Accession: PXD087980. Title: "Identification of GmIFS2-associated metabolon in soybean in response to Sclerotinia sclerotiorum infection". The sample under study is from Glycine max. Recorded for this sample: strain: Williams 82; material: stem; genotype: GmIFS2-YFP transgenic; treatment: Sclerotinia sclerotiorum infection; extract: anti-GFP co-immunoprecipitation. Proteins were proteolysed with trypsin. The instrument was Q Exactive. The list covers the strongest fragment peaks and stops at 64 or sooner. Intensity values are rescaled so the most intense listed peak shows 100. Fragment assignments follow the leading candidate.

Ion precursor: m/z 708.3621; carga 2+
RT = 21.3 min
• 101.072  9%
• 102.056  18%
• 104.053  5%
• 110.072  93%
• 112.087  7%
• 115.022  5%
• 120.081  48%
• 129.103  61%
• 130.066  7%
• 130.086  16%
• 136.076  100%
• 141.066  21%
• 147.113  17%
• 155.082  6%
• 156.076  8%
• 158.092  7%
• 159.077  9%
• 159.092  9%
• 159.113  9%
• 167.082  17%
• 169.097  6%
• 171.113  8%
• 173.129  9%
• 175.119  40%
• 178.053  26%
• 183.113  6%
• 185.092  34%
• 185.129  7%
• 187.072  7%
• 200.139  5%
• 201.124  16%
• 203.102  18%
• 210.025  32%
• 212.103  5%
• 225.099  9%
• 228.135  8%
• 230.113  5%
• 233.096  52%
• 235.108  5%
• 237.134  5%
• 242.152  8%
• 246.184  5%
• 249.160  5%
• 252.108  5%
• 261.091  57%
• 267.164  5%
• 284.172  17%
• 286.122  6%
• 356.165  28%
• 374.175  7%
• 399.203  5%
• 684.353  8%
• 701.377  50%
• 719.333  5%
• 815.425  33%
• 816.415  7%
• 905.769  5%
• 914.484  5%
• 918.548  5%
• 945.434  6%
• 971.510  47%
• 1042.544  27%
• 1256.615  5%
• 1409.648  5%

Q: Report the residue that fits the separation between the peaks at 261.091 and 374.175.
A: Here the gap is 113.084, a match for leucine or isoleucine (L/I) with its residue mass of 113.084.

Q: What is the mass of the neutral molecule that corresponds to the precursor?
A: The expression (m/z − 1.00728) × 2 evaluates to 1414.710 Da.

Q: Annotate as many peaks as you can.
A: 101.072: imm Q, 102.056: a1, 104.053: imm M, 112.087: imm R-NH3, 158.092: y1-NH3, 175.119: y1, 228.135: internal AGV, 233.096: a2, 242.152: internal LAG, 261.091: b2, 286.122: internal PGM, 356.165: b3-H2O, 374.175: b3, 684.353: y6-NH3, 701.377: y6, 815.425: y7, 914.484: y8, 971.510: y9, 1042.544: y10

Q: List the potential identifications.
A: EMLAGVNPGMIQR (99%)

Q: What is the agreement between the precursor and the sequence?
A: The theoretical m/z is 708.3603, which gives an error of +2.5 ppm.